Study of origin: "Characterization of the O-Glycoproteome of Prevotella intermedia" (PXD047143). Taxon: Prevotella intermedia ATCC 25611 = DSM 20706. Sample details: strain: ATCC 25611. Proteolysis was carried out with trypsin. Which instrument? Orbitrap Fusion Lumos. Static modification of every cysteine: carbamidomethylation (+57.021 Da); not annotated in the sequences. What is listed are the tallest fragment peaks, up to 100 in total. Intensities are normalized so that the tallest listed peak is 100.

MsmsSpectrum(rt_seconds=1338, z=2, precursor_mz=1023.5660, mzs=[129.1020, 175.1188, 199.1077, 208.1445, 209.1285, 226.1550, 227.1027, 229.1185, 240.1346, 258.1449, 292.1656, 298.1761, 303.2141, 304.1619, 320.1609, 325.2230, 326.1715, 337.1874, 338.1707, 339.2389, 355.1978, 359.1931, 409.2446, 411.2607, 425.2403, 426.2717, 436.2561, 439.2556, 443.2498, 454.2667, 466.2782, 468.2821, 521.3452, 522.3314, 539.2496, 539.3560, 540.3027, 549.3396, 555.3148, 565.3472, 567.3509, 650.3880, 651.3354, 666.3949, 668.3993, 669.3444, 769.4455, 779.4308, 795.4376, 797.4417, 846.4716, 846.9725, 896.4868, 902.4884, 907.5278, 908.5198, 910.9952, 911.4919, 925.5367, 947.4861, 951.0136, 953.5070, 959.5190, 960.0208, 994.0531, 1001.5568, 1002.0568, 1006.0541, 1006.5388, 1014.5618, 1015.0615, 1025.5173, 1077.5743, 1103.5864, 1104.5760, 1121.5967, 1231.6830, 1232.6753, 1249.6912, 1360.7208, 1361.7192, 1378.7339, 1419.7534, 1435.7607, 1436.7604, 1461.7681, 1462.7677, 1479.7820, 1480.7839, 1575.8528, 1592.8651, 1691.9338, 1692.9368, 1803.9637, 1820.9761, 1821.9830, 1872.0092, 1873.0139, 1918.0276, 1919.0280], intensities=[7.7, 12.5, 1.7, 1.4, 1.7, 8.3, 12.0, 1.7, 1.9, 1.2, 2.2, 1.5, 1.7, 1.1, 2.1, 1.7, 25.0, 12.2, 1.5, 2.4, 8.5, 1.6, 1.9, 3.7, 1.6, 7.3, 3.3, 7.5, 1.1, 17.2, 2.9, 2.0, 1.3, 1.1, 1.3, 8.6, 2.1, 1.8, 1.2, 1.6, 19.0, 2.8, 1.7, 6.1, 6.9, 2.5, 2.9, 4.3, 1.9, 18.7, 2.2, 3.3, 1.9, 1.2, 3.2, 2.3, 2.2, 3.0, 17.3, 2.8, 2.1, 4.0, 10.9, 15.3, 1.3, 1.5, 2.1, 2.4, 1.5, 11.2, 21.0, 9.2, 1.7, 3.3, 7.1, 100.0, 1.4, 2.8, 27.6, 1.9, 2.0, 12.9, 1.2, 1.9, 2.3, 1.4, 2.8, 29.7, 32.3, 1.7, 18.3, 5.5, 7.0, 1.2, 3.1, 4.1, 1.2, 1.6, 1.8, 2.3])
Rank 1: KPEVITEKPAGTETVYKR (0.99)
Calculated monoisotopic mass: 2045.1157 Da | Cleavages seen: 16 of 17 | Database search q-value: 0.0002 | Termini: one end was not made by the enzyme
Ions assigned:
y1+: 175.1188
PE-CO internal: 199.1077
b2-H2O+: 208.1445
b2-NH3+: 209.1285
b2+: 226.1550
PE internal: 227.1027
EV internal: 229.1185
EK-H2O internal: 240.1346
EK internal: 258.1449
YK internal: 292.1656
y2+: 303.2141
PEV internal: 326.1715
b3-H2O+: 337.1874
b3-NH3+: 338.1707
b3+: 355.1978
TEK internal: 359.1931
a4+: 426.2717
b4-H2O+: 436.2561
PEVI internal: 439.2556
EVIT internal: 443.2498
b4+: 454.2667
y3+: 466.2782
a5+: 539.3560
PEVIT internal: 540.3027
b5-H2O+: 549.3396
y4+: 565.3472
b5+: 567.3509
b6-H2O+: 650.3880
y5+: 666.3949
b6+: 668.3993
PEVITE internal: 669.3444
a7+: 769.4455
b7-H2O+: 779.4308
y6+: 795.4376
b7+: 797.4417
y15++: 846.4716
y15++ iso1: 846.9725
y7+: 896.4868
b8-H2O+: 907.5278
y16++: 910.9952
y16++ iso1: 911.4919
b8+: 925.5367
y17-NH3++: 951.0136
y8+: 953.5070
y17++: 959.5190
y17++ iso1: 960.0208
y9-H2O+: 1006.5388
precursor-H2O++: 1014.5618
precursor-NH3++: 1015.0615
y10-H2O+: 1103.5864
y10-NH3+: 1104.5760
y10+: 1121.5967
y11-H2O+: 1231.6830
y11-NH3+: 1232.6753
y11+: 1249.6912
y12-H2O+: 1360.7208
y12-NH3+: 1361.7192
y12+: 1378.7339
y13-H2O+: 1461.7681
y13-NH3+: 1462.7677
y13+: 1479.7820
y13+ iso1: 1480.7839
y14-NH3+: 1575.8528
y14+: 1592.8651
y15+: 1691.9338
y15+ iso1: 1692.9368
y16-NH3+: 1803.9637
y16+: 1820.9761
y16+ iso1: 1821.9830
b17+: 1872.0092
b17+ iso1: 1873.0139
y17+: 1918.0276
y17+ iso1: 1919.0280